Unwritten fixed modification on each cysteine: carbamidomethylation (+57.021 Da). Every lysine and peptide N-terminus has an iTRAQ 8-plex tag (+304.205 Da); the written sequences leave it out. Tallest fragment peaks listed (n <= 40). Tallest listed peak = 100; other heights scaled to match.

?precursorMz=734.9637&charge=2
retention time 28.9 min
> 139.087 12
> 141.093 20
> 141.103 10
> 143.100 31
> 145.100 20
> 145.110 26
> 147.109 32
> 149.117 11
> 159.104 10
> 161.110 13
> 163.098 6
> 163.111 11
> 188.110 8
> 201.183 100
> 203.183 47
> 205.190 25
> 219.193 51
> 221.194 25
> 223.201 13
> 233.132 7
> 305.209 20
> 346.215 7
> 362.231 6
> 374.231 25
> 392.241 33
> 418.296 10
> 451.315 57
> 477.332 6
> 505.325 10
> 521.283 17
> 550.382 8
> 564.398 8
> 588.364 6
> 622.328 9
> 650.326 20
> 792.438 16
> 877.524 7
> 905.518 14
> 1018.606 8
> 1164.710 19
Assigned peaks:
tag ion 305.209
b_1 392.241
y_1 451.315
a_2 477.332
b_2 505.325
y_2 564.398
b_3-H2O 588.364
b_5 792.438
a_6 877.524
b_6 905.518
b_7 1018.606
Hits: {"SLTEGLLK": "99%"}
Modified residues: only the fixed ones; Molecular formula: C52[13C]14H117N15[15N]2O19; Monoisotopic mass: 1467.9122 Da; Precursor error: +0.4 ppm; Explained intensity: 23%; Protein match: Glutamate-1-semialdehyde 2,1-aminomutase (hemL, B0JPW6); Position in protein: 338-345; Precursor neutral mass: 1467.913 Da

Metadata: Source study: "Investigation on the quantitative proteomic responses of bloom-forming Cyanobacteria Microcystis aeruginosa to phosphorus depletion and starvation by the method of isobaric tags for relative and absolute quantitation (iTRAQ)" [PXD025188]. The biological source of the sample is Microcystis aeruginosa. Conditions of this sample: strain: FACHB-905; material: cells; medium: BG-11 with varied phosphorus; time: 7 days; mixed conditions: phosphorus 5.4 mg/L (2 replicates), 0.054 mg/L (3 replicates), 0 mg/L (3 replicates); fraction: SCX fraction 7. For digestion, trypsin was used. Data were collected with HCD fragmentation on Q Exactive HF.